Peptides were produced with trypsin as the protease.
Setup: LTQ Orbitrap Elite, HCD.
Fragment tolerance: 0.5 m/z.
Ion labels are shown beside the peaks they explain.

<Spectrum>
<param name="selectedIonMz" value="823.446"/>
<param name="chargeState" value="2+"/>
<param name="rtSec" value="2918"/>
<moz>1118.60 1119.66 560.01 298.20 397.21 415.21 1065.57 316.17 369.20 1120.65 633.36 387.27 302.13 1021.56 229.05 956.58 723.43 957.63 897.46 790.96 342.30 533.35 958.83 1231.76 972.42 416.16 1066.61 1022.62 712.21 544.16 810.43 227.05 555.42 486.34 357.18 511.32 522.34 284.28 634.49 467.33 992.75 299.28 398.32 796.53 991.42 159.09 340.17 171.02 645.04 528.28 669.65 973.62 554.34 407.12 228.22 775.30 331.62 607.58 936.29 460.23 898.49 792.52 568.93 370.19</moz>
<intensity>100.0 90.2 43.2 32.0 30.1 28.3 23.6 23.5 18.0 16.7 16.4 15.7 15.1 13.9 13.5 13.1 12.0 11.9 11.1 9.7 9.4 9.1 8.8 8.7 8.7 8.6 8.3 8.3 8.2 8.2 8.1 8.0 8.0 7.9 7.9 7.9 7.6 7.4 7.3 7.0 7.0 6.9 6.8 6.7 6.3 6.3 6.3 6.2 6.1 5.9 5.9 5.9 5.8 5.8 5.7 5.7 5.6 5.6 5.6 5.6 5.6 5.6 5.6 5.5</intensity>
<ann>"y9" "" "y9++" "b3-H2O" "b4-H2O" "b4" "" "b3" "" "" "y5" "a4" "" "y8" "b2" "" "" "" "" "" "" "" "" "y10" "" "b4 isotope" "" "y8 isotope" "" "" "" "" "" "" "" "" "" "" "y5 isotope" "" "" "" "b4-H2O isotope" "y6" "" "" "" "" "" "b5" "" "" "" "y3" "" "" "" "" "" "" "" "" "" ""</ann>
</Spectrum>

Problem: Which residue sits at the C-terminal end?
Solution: Lysine (K).

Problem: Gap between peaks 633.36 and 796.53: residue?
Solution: With a residue mass of 163.06, tyrosine (Y) matches the gap of 163.17.

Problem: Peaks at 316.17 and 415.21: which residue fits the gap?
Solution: The match is valine (V): gap 99.04, residue mass 99.07.

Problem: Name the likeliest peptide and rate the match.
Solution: IDSVIPPQYPEFLK (prob. 0.99)

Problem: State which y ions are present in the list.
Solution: y3, y5, y6, y8, y9 and y10.